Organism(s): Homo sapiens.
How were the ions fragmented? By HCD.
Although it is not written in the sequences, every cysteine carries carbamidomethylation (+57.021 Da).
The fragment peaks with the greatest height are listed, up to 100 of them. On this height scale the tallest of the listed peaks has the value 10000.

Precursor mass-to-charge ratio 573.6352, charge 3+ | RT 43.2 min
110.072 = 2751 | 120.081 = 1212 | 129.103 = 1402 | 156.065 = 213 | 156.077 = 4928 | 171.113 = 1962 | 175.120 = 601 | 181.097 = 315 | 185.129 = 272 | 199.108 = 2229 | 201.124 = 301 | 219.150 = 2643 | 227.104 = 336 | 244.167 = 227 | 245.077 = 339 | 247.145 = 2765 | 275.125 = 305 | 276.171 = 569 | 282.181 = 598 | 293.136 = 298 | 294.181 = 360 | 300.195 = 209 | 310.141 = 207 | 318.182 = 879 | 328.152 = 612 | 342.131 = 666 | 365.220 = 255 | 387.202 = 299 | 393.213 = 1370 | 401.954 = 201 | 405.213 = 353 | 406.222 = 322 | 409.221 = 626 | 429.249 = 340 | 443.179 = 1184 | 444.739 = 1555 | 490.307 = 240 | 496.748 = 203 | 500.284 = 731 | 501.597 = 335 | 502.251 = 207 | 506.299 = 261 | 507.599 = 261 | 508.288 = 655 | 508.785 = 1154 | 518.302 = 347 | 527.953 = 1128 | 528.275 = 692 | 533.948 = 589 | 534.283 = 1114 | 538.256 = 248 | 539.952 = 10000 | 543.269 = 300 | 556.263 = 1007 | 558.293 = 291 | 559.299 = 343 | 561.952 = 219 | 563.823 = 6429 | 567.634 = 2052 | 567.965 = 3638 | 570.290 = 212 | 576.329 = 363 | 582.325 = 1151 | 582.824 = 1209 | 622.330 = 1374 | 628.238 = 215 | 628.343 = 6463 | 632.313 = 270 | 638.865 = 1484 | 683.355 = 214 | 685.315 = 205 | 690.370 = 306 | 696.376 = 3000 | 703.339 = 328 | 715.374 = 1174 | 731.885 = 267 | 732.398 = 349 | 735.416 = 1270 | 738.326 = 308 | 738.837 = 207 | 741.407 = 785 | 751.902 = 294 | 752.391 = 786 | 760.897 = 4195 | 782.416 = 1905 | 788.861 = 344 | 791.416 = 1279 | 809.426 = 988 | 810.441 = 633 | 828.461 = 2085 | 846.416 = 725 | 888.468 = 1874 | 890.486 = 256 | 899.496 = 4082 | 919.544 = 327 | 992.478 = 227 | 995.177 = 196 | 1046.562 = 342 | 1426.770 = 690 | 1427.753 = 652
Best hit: TPEDIFKPTNGIIHH, very strong
Precursor mass error: +2.9 ppm
Matched intensity: 54%
Neutral mass: 1717.884 Da
Peaks accounted for: 110.072 (imm H), 120.081 (imm F), 156.077 (y1+), 171.113 (a2+), 181.097 (b2-H2O+), 199.108 (b2+), 227.104 (internal-PE), 245.077 (internal-ED), 275.125 (y2-H2O+), 276.171 (internal-FK), 293.136 (y2+), 310.141 (b3-H2O+), 328.152 (b3+), 342.131 (internal-PED), 387.202 (y7-H2O++), 406.222 (y3+), 443.179 (b4+), 444.739 (y8++), 507.599 (y13+++), 508.785 (y9++), 538.256 (b5-H2O+), 539.952 (y14+++), 556.263 (b5+), 567.634 (prec-H2O+++), 567.965 (prec-NH3+++), 576.329 (y5+), 582.325 (y10++), 582.824 (y10++ isotope), 638.865 (y11++), 685.315 (b6-H2O+), 690.370 (y6+), 696.376 (y12++), 703.339 (b6+), 751.902 (y13-H2O++), 752.391 (y13-NH3++), 760.897 (y13++), 782.416 (b14++), 791.416 (y7+), 809.426 (y14++), 888.468 (y8+), 1426.770 (b13+)